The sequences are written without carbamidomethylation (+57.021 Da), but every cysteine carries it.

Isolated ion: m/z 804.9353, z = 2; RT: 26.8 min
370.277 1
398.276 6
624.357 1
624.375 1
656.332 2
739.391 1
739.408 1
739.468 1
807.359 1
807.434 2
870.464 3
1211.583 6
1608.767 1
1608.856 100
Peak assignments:
870.464: y8
1211.583: y11
398.276: b4
624.375: b6
739.391: b7
370.277: a4
1608.856: precursor
Call: KGIVPEDPTLRPASE
ID confidence: weak

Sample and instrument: The analysed material came from Caulobacter vibrioides NA1000. Conditions of this sample: strain: NA1000; medium: PYE. The protease here was trypsin. Which instrument? timsTOF Pro.